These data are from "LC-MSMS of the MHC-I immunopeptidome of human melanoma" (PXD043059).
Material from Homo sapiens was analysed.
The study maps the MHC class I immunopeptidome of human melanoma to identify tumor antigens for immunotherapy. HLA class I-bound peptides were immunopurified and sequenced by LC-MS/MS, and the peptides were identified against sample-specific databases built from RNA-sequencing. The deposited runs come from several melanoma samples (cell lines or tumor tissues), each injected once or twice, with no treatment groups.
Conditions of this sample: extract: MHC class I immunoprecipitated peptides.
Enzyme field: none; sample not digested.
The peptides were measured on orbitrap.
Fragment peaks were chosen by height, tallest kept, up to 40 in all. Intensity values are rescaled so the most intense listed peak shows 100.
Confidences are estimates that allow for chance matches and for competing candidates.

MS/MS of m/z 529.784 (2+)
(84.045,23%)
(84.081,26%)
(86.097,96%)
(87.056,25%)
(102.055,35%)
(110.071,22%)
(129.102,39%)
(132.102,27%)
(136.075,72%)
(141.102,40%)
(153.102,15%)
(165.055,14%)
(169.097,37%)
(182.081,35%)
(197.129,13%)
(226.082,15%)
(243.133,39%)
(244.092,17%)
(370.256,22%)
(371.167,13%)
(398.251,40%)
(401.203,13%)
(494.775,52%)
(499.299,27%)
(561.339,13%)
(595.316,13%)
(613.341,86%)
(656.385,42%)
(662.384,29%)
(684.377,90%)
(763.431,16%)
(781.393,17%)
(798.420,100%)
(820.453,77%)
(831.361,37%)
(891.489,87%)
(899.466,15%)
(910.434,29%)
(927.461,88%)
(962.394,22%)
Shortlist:
* RQITNANEL, 99%
Chemical formula: C43H75N15O16
Calculated monoisotopic mass: 1057.5516 Da
Intensity explained: 55%
Species: Homo sapiens
Neutral mass: 1057.553 Da
Annotation: 84.045 = imm(E-H2O), 86.097 = imm(L/I), 87.056 = imm(N), 102.055 = imm(E), 132.102 = y1+, 226.082 = internal NE-H2O, 243.133 = y2-H2O+, 244.092 = internal NE, 370.256 = a3+, 398.251 = b3+, 499.299 = b4+, 613.341 = b5+, 656.385 = a6+, 684.377 = b6+, 781.393 = b7-NH3+, 798.420 = b7+, 899.466 = a8+, 910.434 = b8-NH3+, 927.461 = b8+
Likely co-fragmented peptide: APAGTTSSRVL (2+), giving 169.097 = b2+, 561.339 = y5+, 662.384 = y6+, 763.431 = y7+, 820.453 = y8+, 891.489 = y9+